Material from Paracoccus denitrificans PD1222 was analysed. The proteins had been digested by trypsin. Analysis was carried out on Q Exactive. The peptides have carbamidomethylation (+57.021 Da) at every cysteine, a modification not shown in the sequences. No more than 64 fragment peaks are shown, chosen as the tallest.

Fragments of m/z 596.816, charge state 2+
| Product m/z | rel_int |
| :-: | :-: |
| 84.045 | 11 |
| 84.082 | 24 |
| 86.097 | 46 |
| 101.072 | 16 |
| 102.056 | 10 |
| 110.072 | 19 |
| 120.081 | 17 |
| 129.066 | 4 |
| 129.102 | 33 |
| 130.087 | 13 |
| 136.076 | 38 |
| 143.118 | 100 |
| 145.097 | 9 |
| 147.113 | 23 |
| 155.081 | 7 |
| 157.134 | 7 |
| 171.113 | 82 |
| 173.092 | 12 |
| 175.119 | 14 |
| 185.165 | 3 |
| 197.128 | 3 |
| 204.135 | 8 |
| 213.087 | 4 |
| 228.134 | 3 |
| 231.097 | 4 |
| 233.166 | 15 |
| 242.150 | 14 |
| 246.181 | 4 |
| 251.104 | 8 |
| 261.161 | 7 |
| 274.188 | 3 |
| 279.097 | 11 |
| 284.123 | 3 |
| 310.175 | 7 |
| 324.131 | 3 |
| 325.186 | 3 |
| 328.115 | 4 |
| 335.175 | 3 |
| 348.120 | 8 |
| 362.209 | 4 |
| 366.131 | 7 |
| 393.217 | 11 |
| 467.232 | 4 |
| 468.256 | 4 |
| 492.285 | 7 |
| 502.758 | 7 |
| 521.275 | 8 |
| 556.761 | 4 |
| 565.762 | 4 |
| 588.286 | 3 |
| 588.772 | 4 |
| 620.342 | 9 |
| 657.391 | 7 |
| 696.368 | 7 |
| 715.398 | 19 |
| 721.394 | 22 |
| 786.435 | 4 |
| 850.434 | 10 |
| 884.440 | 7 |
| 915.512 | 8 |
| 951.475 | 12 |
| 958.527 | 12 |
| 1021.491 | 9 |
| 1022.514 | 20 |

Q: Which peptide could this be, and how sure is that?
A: AVATETQVM[Oxidation]VK [0.99]

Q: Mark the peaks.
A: 84.045: imm E-H2O | 84.082: imm K-NH3 | 101.072: imm Q | 102.056: imm E | 129.102: y1-H2O+ | 130.087: y1-NH3+ | 143.118: a2+ | 145.097: AT-CO internal | 147.113: y1+ | 155.081: AT-H2O internal | 171.113: b2+ | 173.092: AT internal | 213.087: TE-H2O internal | 228.134: QV internal | 231.097: TE internal | 242.150: b3+ | 246.181: y2+ | 325.186: b4-H2O+ | 393.217: y3+ | 492.285: y4+ | 502.758: y9-H2O++ | 620.342: y5+ | 657.391: y6-CH4SO+ | 721.394: y6+ | 786.435: y7-CH4SO+ | 850.434: y7+ | 951.475: y8+ | 958.527: y9-CH4SO+ | 1022.514: y9+